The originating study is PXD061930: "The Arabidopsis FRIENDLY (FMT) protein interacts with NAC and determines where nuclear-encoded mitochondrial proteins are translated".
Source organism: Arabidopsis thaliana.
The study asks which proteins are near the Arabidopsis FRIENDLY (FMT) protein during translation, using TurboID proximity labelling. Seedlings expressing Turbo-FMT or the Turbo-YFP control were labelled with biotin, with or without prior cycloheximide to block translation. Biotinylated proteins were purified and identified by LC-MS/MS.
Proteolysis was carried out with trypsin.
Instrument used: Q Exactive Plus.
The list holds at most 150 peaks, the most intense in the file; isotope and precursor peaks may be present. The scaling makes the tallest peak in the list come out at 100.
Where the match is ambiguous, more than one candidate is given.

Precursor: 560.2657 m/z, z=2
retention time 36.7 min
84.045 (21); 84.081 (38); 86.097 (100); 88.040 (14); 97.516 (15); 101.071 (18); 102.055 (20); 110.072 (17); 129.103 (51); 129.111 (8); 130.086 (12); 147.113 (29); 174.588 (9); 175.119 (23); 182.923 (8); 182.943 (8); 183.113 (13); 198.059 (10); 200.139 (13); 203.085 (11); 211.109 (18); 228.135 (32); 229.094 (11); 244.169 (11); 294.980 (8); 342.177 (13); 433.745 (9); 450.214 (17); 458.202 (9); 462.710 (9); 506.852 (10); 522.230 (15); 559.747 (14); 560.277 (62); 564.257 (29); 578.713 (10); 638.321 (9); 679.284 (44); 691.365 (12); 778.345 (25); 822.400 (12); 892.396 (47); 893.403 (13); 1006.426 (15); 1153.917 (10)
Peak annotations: y1 +R 175.119; y4 +SGM 450.214; y5 +N 564.257; y6 +D 679.284; y7 +V 778.345; y8 +N 892.396; b2 +LN 228.135; b3 +N 342.177; b2-NH3 211.109; a2 200.139; int. NN 229.094; immonium L/I 86.097; immonium D 88.040; y8 13C 893.403
Best candidate: LNNVDNSGMR
Estimated confidence: 99%
Precursor mass error: +2.7 ppm | Protein match: Probable fructokinase-7 (At5g51830, Q9FLH8) | Organism: Arabidopsis thaliana | Observed mass: 1118.517 Da | Order not fixed by the main ion series: L1-N2, S7-M9